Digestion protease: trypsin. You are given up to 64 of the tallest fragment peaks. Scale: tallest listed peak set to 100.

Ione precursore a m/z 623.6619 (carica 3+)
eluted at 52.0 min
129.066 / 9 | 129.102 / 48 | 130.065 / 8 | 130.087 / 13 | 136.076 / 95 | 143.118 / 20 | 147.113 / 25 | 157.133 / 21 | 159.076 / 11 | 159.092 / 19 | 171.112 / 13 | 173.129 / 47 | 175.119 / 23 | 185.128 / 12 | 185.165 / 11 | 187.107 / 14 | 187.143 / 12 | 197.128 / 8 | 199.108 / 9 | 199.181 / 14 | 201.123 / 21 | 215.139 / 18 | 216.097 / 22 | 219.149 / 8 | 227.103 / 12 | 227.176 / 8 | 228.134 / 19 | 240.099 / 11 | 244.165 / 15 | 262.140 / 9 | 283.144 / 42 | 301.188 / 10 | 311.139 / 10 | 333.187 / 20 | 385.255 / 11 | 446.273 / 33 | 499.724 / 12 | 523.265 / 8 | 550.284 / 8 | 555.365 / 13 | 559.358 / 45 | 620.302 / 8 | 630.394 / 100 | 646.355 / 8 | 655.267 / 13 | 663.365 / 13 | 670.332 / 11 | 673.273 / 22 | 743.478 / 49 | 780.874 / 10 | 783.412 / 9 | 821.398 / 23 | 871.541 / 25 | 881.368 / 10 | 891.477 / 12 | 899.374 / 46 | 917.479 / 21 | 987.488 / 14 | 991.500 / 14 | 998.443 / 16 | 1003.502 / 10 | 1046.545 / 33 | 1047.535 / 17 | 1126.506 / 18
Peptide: TPNDTGSPEVQIAILSAR
Conf.: confident, 98%
Molecular formula: C79H133N23O29
Error: -0.0 ppm
Explained intensity: 34%
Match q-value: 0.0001
Observed mass: 1867.964 Da
Fragment assignments:
- y6, 630.394
- y7, 743.478
- b9, 899.374
- y5, 559.358
- y4, 446.273
- y8, 871.541
- y1, 175.119
- b7, 673.273
- y3, 333.187
- b11, 1126.506
- b10, 998.443
- b7-H2O, 655.267
- a2, 171.112
- b9-H2O, 881.368
- b2, 199.108